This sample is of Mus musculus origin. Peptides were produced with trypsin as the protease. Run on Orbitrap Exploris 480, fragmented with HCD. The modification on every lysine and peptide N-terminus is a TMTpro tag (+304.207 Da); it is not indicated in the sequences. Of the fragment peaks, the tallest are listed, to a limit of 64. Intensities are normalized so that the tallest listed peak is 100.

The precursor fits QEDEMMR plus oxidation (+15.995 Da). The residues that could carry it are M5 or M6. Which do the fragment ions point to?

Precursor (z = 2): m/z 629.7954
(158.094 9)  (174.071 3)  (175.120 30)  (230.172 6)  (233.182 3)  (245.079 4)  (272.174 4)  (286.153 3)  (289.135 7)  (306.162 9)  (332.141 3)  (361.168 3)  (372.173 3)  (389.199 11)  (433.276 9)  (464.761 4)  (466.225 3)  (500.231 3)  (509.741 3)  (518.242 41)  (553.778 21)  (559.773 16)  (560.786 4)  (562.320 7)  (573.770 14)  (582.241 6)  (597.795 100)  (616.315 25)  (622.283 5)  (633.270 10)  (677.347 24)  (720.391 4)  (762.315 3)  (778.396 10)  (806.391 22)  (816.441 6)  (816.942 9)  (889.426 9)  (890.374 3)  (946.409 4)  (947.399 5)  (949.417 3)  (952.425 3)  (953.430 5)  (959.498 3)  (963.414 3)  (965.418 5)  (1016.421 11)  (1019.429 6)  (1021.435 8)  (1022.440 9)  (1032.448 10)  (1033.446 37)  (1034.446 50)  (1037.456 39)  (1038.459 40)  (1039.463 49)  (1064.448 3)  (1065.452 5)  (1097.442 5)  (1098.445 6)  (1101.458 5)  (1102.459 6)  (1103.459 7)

Putting the modification on M5 matches y2 at 306.162 and b5 at 953.430; putting it on M6 does not. With the modification at M5, the peptide reads QEDEM(ox)MR.

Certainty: 99%
What each peak is: 175.12 -> y1, 306.16 -> y2, 582.24 -> y4, 433.28 -> b1, 562.32 -> b2, 677.35 -> b3, 806.39 -> b4, 953.43 -> b5, 158.09 -> y1-NH3, 289.14 -> y2-NH3, 389.20 -> y3-CH4SO, 518.24 -> y4-CH4SO, 633.27 -> y5-CH4SO, 762.32 -> y6-CH4SO, 889.43 -> b5-CH4SO, 778.40 -> a4, 597.80 -> p-CH4SO++